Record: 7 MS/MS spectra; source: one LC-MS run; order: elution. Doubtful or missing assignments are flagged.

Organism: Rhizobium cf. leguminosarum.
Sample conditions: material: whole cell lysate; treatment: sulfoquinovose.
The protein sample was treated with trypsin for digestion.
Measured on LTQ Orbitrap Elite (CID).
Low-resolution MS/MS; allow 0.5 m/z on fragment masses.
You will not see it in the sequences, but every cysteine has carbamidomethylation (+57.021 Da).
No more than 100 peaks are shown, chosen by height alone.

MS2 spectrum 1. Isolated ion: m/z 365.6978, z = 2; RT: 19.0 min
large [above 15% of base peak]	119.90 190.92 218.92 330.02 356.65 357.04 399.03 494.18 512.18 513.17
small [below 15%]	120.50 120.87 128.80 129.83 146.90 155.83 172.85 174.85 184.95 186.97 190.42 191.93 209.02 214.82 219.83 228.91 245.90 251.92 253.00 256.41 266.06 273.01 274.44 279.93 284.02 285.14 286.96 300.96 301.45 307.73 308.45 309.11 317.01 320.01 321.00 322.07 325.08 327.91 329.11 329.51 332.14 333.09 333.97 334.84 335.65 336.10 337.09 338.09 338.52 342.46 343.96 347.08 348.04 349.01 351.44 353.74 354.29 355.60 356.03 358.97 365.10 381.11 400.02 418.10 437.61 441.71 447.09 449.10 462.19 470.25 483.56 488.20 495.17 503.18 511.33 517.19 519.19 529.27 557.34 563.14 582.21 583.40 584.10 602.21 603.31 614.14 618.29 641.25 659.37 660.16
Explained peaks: none
Shortlist: none found
Observed mass: 729.381 Da

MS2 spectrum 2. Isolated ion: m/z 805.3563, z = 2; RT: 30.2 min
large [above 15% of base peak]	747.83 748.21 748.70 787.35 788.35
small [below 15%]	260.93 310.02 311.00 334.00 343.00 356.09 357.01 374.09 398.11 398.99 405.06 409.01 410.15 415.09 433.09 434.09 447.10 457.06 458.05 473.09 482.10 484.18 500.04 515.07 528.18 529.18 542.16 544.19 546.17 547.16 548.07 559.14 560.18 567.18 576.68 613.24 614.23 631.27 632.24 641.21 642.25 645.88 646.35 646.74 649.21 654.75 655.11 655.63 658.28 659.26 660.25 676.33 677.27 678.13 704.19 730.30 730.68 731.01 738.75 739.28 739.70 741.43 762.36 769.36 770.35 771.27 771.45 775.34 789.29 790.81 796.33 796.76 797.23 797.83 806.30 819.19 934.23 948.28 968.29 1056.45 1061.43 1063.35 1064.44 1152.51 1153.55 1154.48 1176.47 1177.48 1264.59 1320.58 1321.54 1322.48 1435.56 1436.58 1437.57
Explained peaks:
547.16 y5
676.33 y6 +E
1152.51 y10
654.75 y11 2+ +R
747.83 y13 2+ +GE
458.05 b4
934.23 b8
1063.35 b9 +E
1320.58 b12 +LSG
1435.56 b13 +D
659.26 y6-NH3
787.35 b7-H2O or y7-H2O
796.33 precursor-H2O 2+
548.07 y5 isotope
677.27 y6 isotope
1064.44 b9 isotope
1153.55 y10 isotope
1436.58 b13 isotope
Shortlist:
- DGERPSYEELSGDR [99%]
Molecular formula: C65H100N20O28
Observed mass: 1608.698 Da

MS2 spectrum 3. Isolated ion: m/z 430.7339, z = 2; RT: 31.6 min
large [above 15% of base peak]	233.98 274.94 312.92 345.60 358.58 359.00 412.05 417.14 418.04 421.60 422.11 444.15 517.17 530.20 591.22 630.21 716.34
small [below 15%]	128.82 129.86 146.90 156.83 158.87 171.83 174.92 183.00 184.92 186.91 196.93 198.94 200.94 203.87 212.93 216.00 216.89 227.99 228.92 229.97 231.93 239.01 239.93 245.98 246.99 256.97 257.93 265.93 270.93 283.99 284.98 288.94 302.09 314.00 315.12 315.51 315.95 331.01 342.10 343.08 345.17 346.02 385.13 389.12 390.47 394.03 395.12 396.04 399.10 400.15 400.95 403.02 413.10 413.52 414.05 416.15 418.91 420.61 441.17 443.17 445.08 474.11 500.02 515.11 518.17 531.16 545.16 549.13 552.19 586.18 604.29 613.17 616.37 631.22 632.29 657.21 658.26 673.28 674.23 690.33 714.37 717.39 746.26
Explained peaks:
274.94 y3 +AGK
346.02 y4 +A
417.14 y5 +A
530.20 y6 +I
716.34 y7 +W
358.58 y7 2+
331.01 b3 +GSW
444.15 b4 +I
515.11 b5 +A
586.18 b6 +A
657.21 b7 +A
312.92 b3-H2O
421.60 precursor-H2O 2+
445.08 b4 isotope
531.16 y6 isotope
717.39 y7 isotope
Shortlist:
- GSWIAAAGK [95%]
Molecular formula: C39H61N11O11
Observed mass: 859.453 Da

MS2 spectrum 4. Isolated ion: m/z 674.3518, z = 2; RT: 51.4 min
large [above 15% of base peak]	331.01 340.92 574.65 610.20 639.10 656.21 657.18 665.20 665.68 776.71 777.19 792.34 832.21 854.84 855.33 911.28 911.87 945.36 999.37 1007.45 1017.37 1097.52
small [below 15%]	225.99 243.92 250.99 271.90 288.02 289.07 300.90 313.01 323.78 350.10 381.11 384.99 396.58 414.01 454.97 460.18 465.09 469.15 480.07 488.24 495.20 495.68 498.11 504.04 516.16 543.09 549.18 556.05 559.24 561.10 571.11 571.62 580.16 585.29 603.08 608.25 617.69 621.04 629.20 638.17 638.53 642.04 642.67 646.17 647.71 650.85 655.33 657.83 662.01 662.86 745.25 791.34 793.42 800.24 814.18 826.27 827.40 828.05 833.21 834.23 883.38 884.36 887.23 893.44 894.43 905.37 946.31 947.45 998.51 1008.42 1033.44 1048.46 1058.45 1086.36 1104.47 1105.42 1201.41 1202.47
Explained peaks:
243.92 y2 +PK
331.01 y3 +S
745.25 y7
832.21 y8 +S
945.36 y9 +L
1058.45 y10 +L
580.16 y11 2+ +T
516.16 b5
603.08 b6 +S
1017.37 b10
1104.47 b11 +S
1201.41 b12 +P
225.99 y2-H2O
313.01 y3-H2O
814.18 y8-H2O
271.90 b3-H2O
384.99 b4-H2O
498.11 b5-H2O
585.29 b6-H2O
999.37 b10-H2O
1086.36 b11-H2O
488.24 a5
665.20 precursor-H2O 2+
833.21 y8 isotope
946.31 y9 isotope
1105.42 b11 isotope
1202.47 b12 isotope
Shortlist:
- STTLLSEDGLSPK [90%]
Molecular formula: C57H98N14O23
Observed mass: 1346.689 Da

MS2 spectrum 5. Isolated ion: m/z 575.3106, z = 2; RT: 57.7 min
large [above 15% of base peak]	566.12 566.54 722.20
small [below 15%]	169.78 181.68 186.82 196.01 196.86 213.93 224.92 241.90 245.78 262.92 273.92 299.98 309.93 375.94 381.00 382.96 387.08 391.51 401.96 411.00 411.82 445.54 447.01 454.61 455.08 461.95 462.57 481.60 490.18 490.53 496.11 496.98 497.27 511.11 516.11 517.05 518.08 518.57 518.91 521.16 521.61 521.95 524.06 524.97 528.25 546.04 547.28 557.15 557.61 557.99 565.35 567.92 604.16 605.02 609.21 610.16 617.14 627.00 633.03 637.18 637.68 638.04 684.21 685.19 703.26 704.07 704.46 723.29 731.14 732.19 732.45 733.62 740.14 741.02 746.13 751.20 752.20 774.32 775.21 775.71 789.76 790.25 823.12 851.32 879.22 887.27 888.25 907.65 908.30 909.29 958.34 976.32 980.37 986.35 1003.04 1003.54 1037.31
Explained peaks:
381.00 y3 +AYK
496.11 y4 +D
609.21 y5 +I
722.20 y6 +L
908.30 y8 +GE
411.00 b4-NH3
524.06 b5-NH3
637.18 b6-NH3
566.12 precursor-H2O 2+
411.82 b4-NH3 isotope
496.98 y4 isotope
524.97 b5-NH3 isotope
610.16 y5 isotope
723.29 y6 isotope
909.29 y8 isotope
Shortlist:
- QIGELIDAYK [85%]
Molecular formula: C52H84N12O17
Observed mass: 1148.607 Da

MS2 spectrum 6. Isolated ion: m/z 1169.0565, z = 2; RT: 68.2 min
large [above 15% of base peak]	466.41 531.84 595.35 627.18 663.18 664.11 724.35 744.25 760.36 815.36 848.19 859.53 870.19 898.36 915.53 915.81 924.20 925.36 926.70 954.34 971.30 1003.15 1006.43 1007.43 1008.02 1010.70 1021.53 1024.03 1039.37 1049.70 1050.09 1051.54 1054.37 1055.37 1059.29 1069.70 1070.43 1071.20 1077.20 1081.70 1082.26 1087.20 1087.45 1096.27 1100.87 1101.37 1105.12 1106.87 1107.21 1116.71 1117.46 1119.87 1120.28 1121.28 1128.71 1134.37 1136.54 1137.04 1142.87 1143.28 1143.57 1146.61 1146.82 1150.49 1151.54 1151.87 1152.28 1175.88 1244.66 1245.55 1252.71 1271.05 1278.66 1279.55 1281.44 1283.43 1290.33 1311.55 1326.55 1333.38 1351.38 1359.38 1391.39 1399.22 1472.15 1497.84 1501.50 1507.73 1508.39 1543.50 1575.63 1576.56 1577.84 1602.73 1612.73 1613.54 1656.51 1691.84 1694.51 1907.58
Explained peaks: none
Shortlist: no confident match
Observed mass: 2336.098 Da

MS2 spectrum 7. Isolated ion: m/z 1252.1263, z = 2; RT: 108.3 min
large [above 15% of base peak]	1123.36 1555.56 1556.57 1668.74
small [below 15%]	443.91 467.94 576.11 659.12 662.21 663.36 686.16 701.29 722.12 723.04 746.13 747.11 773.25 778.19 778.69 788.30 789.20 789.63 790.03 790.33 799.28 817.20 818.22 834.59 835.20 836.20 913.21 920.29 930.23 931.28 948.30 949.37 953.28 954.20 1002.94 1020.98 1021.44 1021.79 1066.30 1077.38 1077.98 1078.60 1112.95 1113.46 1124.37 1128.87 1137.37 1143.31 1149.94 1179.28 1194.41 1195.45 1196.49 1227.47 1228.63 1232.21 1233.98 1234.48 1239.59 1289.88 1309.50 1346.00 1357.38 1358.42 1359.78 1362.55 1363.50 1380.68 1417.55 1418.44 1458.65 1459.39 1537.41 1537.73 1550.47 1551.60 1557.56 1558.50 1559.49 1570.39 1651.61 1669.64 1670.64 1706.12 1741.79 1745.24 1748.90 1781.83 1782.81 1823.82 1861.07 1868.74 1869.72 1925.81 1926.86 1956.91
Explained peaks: none
Shortlist: no reliable match
Observed mass: 2502.238 Da